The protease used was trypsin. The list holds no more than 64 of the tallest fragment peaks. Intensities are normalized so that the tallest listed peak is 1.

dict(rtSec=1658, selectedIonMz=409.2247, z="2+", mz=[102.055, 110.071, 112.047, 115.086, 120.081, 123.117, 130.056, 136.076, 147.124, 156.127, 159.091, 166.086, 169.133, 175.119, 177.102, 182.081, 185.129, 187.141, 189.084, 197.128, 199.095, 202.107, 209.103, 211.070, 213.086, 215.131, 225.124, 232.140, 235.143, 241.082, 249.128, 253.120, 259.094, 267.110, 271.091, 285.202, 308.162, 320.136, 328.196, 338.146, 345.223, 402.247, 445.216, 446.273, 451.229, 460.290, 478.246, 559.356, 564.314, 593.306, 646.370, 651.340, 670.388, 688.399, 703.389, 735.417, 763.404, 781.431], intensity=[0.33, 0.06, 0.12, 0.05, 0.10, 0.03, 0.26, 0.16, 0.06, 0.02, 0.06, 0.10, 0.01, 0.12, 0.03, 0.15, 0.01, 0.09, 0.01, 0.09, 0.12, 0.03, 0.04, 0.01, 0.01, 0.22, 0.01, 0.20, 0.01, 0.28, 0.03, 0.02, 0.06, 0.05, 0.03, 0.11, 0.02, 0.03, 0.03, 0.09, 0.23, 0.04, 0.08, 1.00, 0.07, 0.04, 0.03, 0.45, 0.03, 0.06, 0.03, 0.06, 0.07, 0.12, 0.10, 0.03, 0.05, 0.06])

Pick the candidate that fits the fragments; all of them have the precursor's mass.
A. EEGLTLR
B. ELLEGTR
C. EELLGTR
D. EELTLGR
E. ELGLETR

D
Matched b and y ion counts: 4 for A, 2 for B, 5 for C, 7 for D and 2 for E.

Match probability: 0.98
Assigned peaks:
102.055 a1
175.119 y1
232.140 y2
241.082 b2-H2O
259.094 b2
328.196 y3-NH3
345.223 y3
446.273 y4
559.356 y5
670.388 y6-H2O
688.399 y6